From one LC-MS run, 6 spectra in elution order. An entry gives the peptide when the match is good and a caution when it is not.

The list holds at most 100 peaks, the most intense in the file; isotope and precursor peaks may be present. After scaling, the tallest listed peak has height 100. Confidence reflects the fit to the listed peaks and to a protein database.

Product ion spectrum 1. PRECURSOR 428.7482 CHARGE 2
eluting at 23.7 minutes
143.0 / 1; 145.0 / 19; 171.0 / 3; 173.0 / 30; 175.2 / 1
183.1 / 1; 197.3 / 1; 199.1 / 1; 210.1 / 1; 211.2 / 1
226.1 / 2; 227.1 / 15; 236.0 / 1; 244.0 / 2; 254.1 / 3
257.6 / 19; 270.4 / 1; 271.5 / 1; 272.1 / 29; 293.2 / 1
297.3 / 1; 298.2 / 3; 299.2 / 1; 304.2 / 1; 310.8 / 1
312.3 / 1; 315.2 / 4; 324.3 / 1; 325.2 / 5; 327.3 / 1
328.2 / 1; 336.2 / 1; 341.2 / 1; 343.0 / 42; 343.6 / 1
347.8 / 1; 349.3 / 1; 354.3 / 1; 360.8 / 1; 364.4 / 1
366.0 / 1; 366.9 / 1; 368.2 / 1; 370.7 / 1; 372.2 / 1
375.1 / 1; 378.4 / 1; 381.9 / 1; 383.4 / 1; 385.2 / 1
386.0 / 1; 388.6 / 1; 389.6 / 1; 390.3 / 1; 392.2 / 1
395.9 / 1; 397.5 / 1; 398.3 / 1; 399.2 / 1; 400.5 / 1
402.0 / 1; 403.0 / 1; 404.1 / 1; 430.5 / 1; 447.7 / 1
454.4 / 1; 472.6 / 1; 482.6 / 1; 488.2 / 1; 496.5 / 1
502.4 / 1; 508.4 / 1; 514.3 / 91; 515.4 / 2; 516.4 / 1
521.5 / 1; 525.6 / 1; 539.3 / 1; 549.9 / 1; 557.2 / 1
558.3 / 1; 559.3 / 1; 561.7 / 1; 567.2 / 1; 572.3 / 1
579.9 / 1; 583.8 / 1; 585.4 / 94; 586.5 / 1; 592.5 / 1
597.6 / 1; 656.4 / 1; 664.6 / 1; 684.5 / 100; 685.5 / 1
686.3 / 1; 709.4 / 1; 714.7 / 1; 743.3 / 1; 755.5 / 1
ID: TAVAPIER (confidence 0.85)
Theoretical neutral mass: 855.4814 Da
Share of listed intensity explained: 85%
Assigned peaks: {"514.3": "y_4+", "257.6": "y_4++", "585.4": "y_5+", "684.5": "y_6+", "343.0": "y_6++", "173.0": "b_2+", "272.1": "b_3+", "254.1": "b_3-H2O+", "325.2": "b_4-H2O+", "145.0": "a_2+", "315.2": "a_4+", "515.4": "y_4+ 13C", "586.5": "y_5+ 13C", "685.5": "y_6+ 13C"}

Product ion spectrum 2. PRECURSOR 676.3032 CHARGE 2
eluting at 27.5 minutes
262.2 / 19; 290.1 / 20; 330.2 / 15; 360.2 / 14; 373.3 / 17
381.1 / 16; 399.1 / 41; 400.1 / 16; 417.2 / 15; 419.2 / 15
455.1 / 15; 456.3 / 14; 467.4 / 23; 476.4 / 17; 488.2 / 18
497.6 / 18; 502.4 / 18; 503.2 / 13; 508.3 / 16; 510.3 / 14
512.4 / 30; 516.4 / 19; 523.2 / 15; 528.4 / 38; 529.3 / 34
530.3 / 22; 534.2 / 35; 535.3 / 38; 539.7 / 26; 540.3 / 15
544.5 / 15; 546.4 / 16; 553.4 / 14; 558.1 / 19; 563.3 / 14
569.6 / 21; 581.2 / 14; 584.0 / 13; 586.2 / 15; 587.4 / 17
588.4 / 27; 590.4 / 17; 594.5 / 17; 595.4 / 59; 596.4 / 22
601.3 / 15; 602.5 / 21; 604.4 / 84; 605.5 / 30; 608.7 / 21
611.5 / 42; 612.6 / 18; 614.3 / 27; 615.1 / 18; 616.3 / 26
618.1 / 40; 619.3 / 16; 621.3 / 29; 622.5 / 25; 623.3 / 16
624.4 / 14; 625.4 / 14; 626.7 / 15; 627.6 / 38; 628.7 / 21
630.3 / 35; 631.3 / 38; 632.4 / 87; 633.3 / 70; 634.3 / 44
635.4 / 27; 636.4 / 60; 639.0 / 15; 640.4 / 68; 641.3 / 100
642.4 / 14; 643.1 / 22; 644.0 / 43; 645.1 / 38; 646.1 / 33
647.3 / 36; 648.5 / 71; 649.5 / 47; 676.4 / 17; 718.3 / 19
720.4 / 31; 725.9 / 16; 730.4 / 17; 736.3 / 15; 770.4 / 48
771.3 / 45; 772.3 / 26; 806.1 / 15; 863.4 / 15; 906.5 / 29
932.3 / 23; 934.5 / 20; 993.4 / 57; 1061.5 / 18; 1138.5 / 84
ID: KGSSEE(+14.02)SVDEDR (confidence 0.30); alternatively KGSSE(+14.02)ESVDEDR (confidence 0.10)
The site of the modification is ambiguous.
Assigned peaks under the best match: {"290.1": "y_2+", "419.2": "y_3+", "534.2": "y_4+", "720.4": "y_6+", "863.4": "y_7+", "360.2": "b_4+", "632.4": "b_6+", "616.3": "y_5-NH3+", "614.3": "b_6-H2O+"}

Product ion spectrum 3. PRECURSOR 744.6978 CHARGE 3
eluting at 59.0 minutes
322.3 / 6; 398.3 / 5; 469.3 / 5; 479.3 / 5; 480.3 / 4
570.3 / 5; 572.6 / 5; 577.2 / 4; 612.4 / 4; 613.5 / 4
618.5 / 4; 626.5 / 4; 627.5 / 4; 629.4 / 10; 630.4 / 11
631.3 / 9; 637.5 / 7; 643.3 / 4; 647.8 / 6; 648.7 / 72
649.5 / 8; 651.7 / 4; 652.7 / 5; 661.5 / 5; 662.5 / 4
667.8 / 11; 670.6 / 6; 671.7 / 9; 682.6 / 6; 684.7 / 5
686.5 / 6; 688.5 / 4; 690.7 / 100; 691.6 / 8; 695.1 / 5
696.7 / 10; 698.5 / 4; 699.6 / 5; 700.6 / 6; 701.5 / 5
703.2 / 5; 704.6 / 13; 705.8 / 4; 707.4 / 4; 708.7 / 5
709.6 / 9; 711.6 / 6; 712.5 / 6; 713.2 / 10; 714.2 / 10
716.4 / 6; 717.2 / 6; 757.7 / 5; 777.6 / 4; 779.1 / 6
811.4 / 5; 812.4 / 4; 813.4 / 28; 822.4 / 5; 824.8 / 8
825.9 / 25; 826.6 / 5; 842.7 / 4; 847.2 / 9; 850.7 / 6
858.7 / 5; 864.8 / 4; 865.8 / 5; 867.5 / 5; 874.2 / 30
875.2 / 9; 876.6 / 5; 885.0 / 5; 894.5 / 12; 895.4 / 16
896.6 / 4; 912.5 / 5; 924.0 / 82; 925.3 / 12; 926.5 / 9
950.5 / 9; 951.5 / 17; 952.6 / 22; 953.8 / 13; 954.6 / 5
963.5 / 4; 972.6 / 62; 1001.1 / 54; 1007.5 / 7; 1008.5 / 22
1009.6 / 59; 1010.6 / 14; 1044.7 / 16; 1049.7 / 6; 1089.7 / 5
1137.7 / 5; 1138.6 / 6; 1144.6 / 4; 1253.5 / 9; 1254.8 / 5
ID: GSSGPPVYVDLAYIPNHC(+71.04)SGK (confidence 0.70)
Assigned peaks: {"716.4": "y_6+", "813.4": "y_7+", "637.5": "y_11++", "825.9": "y_14++", "924.0": "y_16++", "972.6": "y_17++", "648.7": "y_17+++", "1001.1": "y_18++", "667.8": "y_18+++", "1044.7": "y_19++", "696.7": "y_19+++"}

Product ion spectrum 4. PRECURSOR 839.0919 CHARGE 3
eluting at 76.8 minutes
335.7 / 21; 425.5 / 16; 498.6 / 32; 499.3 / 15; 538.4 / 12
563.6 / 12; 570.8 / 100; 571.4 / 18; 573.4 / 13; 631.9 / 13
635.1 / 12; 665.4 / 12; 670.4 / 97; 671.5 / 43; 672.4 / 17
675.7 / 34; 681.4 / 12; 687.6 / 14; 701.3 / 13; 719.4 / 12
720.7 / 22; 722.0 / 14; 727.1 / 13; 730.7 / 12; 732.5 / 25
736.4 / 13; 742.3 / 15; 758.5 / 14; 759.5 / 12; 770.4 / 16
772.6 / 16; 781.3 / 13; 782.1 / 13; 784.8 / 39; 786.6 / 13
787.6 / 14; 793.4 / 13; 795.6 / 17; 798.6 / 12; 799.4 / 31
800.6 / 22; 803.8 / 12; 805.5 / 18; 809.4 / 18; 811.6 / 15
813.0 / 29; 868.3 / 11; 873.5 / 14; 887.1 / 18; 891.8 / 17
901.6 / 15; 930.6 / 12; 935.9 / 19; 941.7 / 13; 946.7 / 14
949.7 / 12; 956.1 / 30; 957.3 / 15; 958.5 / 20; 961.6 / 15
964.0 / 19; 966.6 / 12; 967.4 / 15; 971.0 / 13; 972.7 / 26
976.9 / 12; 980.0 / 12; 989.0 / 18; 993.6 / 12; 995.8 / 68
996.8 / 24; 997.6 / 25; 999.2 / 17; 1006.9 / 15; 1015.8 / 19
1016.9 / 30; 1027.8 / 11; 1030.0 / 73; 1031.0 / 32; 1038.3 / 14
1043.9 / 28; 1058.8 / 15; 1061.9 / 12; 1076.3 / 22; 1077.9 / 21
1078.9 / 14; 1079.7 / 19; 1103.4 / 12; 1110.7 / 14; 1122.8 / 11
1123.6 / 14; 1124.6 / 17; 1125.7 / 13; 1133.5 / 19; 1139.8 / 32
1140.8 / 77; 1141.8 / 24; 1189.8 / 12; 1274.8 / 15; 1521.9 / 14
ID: MLSATTMIVQWEEPVEPN(+0.98)GLIR (confidence 0.40)
Assigned peaks: {"573.4": "y_5+", "670.4": "y_6+", "799.4": "y_7+", "995.8": "y_9+", "498.6": "y_9++", "1124.6": "y_10+", "720.7": "y_12++", "784.8": "y_13++", "956.1": "y_16++", "736.4": "b_7+", "631.9": "b_11++", "809.4": "b_14++", "930.6": "b_9-H2O+", "671.5": "y_6+ 13C", "996.8": "y_9+ 13C", "1125.7": "y_10+ 13C"}

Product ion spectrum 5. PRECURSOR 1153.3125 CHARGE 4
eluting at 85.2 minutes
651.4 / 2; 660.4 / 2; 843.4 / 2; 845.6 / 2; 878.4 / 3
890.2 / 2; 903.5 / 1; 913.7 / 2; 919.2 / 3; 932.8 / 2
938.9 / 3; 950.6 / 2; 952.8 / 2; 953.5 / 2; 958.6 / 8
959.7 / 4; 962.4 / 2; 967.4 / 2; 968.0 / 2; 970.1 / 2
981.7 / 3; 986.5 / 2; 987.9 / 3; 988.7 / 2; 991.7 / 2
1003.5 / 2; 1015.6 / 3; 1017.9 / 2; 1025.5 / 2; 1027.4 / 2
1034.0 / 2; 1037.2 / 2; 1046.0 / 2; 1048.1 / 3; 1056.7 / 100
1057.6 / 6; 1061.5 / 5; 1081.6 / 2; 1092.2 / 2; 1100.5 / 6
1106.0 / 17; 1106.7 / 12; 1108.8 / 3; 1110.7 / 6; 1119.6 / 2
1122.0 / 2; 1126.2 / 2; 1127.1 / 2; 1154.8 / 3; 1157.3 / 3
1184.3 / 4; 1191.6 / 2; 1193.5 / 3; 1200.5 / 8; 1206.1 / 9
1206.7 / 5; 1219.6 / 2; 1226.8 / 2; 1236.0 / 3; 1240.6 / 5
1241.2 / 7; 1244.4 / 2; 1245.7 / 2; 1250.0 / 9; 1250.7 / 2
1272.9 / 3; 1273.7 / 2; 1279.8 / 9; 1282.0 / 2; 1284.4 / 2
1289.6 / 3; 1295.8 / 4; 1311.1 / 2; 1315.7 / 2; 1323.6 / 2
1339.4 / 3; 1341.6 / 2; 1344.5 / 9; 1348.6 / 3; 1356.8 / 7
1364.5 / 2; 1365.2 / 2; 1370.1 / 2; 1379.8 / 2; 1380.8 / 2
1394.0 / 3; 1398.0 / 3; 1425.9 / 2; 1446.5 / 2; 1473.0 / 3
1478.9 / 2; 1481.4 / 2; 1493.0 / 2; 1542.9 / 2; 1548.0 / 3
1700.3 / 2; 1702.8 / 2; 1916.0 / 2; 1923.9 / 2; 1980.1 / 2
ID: YQTIEEN(+0.98)IKIFEEDAVEFISVPVPEFADSDPANIVHDFNK (confidence 0.65); alternatively YQ(+0.98)TIEENIKIFEEDAVEFISVPVPEFADSDPANIVHDFNK (confidence 0.15); alternatively YQTIEENIKIFEEDAVEFISVPVPEFADSDPANIVHDFNK as its M+1 isotope (confidence 0.10)
The 1 Da shift has two readings: isotope or deamidation.
Assigned peaks under the best match: {"660.4": "y_5+", "986.5": "y_8+", "1356.8": "y_12+", "1542.9": "y_14+", "958.6": "y_17++", "1056.7": "y_19++", "1106.0": "y_20++", "1206.1": "y_22++", "1279.8": "y_23++", "1344.5": "y_24++", "1394.0": "y_25++", "1157.3": "b_19++", "1200.5": "b_20++", "1250.0": "b_21++"}

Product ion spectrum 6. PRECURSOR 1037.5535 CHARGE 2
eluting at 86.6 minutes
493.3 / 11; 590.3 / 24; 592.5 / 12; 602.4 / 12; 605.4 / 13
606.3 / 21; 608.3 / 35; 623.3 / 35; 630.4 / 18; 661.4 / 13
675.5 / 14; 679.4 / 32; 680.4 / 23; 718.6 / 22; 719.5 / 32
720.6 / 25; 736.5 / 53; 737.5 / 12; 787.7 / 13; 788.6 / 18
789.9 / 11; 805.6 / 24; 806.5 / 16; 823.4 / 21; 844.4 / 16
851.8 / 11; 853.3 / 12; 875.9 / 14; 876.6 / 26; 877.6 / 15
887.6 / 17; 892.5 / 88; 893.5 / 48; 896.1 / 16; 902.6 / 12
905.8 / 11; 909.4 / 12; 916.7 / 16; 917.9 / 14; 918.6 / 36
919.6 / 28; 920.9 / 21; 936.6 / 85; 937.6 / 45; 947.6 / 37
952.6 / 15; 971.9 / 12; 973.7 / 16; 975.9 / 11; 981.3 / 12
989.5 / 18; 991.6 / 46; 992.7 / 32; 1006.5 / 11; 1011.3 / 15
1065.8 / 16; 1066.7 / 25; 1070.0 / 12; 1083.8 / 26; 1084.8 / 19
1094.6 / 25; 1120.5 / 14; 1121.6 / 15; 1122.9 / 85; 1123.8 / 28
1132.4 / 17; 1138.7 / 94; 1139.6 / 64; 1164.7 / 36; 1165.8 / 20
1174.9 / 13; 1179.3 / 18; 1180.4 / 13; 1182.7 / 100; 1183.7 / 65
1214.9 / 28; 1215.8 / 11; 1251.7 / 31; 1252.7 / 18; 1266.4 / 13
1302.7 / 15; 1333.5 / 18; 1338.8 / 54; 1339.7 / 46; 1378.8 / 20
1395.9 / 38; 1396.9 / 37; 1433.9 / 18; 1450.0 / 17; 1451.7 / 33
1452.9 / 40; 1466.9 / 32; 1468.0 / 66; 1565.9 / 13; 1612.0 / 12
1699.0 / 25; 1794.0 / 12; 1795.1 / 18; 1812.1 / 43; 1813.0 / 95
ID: GPNGLAILSLFVNVAGSSNPF (confidence 0.90)
Theoretical neutral mass: 2073.0895 Da
Share of listed intensity explained: 58%
Assigned peaks: {"608.3": "y_6+", "679.4": "y_7+", "892.5": "y_9+", "991.6": "y_10+", "1138.7": "y_11+", "1251.7": "y_12+", "1338.8": "y_13+", "1451.7": "y_14+", "623.3": "b_7+", "736.5": "b_8+", "936.6": "b_10+", "1083.8": "b_11+", "1182.7": "b_12+", "1395.9": "b_14+", "1466.9": "b_15+", "1812.1": "b_19+", "590.3": "y_6-H2O+", "661.4": "y_7-H2O+", "1121.6": "y_11-NH3+", "493.3": "b_6-NH3+", "605.4": "b_7-H2O+", "606.3": "b_7-NH3+", "718.6": "b_8-H2O+", "719.5": "b_8-NH3+", "805.6": "b_9-H2O+", "918.6": "b_10-H2O+", "1065.8": "b_11-H2O+", "1066.7": "b_11-NH3+", "1164.7": "b_12-H2O+", "1378.8": "b_14-NH3+", "1450.0": "b_15-NH3+", "1794.0": "b_19-H2O+", "1795.1": "b_19-NH3+", "737.5": "b_8+ 13C", "893.5": "y_9+ 13C", "937.6": "b_10+ 13C", "992.7": "y_10+ 13C", "1084.8": "b_11+ 13C", "1139.6": "y_11+ 13C", "1165.8": "b_12-H2O+ 13C", "1183.7": "b_12+ 13C", "1252.7": "y_12+ 13C", "1339.7": "y_13+ 13C", "1396.9": "b_14+ 13C"}

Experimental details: The study's record names Mus musculus and Rattus norvegicus. Proteins were digested with trypsin. Fragmentation | CID. Fragment m/z values are accurate only to about 0.5.